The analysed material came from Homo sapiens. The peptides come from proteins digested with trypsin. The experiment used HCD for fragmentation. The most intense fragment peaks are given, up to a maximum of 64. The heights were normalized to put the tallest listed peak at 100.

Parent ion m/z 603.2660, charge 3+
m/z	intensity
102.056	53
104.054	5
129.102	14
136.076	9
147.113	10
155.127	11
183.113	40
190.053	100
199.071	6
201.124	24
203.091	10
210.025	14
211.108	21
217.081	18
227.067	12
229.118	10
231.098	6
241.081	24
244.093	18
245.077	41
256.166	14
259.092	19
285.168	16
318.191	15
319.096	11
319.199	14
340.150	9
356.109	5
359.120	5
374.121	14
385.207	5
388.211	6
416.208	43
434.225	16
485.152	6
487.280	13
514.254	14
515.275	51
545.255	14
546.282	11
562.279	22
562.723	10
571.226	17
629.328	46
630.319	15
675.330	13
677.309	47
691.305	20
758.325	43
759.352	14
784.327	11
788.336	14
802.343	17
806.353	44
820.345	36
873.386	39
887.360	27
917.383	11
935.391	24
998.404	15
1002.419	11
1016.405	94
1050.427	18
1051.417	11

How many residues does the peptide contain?
It has 15 residues.

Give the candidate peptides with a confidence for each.
RQMVNEDEEN[+0.9840]QDTAK
Confidence: fairly high, 95%
Other candidates: nothing close

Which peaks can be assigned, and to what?
147.113 is y1; 319.199 is y3; 434.225 is y4; 562.279 is y5; 677.309 is y6; 806.353 is y7; 935.391 is y8; 1050.427 is y9; 285.168 is b2; 416.208 is b3; 515.275 is b4; 629.328 is b5; 873.386 is b7; 1002.419 is b8; 129.102 is y1-H2O; 201.124 is y2-NH3; 545.255 is y5-NH3; 788.336 is y7-H2O; 917.383 is y8-H2O; 388.211 is a3; 487.280 is a4; 356.109 is internal EDE-H2O; 359.120 is internal NED; 374.121 is internal EDE; 102.056 is immonium E; 104.054 is immonium M